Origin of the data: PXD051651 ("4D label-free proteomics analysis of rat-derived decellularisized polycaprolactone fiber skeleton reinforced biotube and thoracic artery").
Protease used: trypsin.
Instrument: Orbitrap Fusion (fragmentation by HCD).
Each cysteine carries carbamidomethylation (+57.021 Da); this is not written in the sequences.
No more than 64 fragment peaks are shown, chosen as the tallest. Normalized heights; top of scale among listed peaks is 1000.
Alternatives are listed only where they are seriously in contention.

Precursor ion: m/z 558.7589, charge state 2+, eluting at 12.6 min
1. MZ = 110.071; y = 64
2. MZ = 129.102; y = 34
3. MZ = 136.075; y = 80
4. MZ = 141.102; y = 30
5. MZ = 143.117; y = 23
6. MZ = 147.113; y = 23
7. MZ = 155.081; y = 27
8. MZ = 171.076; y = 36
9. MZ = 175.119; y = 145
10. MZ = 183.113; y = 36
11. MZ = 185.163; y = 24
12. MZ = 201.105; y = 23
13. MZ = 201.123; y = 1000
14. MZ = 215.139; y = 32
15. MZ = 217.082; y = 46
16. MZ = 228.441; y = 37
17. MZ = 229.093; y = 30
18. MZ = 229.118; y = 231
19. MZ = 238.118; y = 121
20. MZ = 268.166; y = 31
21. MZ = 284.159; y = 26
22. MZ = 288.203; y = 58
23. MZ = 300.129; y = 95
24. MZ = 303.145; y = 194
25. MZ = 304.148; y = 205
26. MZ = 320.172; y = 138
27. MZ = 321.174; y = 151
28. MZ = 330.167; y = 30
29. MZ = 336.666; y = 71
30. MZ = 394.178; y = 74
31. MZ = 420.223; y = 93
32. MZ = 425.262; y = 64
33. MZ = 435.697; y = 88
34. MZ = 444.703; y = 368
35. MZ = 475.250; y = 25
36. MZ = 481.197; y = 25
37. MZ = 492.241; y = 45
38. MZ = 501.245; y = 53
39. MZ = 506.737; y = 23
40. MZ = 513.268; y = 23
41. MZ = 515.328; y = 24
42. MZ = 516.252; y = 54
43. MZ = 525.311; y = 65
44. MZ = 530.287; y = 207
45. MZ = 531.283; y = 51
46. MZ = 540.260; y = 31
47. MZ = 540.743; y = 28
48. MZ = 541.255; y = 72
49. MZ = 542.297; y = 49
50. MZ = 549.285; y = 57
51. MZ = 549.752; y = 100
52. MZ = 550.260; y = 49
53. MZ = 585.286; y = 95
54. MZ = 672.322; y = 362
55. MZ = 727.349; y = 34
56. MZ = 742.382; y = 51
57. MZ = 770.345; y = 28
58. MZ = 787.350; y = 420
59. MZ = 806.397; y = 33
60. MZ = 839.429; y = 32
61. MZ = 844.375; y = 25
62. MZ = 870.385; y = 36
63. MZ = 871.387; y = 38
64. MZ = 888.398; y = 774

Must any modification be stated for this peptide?
Yes, namely deamidation on N1.

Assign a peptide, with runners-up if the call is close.
N[+0.9840]LTDSCHLR (99%)

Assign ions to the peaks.
175.119  y1+
288.203  y2+
425.262  y3+
672.322  y5+
336.666  y5++
787.350  y6+
394.178  y6++
888.398  y7+
444.703  y7++
501.245  y8++
229.118  b2+
330.167  b3+
870.385  y7-H2O+
435.697  y7-H2O++
492.241  y8-H2O++
201.123  a2+
549.752  precursor-H2O++
215.139  int(LT)
217.082  int(TD)
110.071  imm H
871.387  y7-H2O+ 13C

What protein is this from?
CD48 antigen (Cd48, P10252), residues 140 to 148.

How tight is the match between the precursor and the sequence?
The computed m/z is 558.7588; the error is therefore +0.3 ppm.

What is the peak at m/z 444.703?
m/z 444.703 is identified as y7++, representing the last 7 residues (TDSCHLR), charge 2+.